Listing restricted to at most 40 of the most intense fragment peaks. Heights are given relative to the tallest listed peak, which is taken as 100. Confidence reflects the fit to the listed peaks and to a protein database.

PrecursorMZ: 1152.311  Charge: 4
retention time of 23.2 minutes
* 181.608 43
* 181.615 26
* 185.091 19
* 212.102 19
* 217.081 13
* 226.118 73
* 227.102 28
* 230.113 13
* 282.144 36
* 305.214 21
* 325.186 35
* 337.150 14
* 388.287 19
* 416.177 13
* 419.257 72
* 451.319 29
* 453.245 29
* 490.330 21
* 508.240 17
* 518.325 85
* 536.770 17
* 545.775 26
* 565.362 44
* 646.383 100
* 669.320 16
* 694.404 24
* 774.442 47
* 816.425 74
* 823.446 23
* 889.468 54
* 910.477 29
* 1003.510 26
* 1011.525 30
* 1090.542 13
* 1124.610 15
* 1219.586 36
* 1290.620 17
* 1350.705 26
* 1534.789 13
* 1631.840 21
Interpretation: [+304.2071]-NVQQDNSEAGTQPQVQTDAQQTSQSPPSPELTSEENK[+304.2071]
ID confidence: very strong, 99%
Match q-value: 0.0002 | From protein: Heat shock protein 105 kDa (HSPH1, Q92598) | Organism: Homo sapiens | Order not fixed by the main ion series: G10-S25, P27-S28, P29-E30
Fragment matches:
mz,ion
646.383,b3
518.325,b2
816.425,y12^2+
226.118,int QP
419.257,b1
889.468,b5
774.442,b4
565.362,y2
282.144,int SPP
1219.586,b8
325.186,int PQV
1011.525,y6
910.477,y5
453.245,int QPQV
451.319,y1
227.102,int PE
1003.510,b6
1350.705,y9
694.404,y3
823.446,y4
490.330,a2
305.214,whole tag
1631.840,y12
212.102,int TQ-H2O
185.091,int SP
1290.620,b9
508.240,int PPSPE
669.320,int PQVQTD
1124.610,y7
230.113,int TQ
217.081,int SE
1090.542,b7
416.177,int QTDA
1534.789,y11

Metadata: The biological material was derived from Homo sapiens. Urea lysis, reduction and alkylation, chloroform-methanol precipitation, LysC/trypsin digestion, TMT labelling, basic pH reversed-phase fractionation (96 concatenated to 24, 12 analysed), LC-MS/MS on Orbitrap Eclipse. Experimental condition: material: Merkel cell carcinoma cells. Enzyme used for proteolysis: trypsin. Instrument used: Orbitrap Eclipse. Fragmentation used: HCD.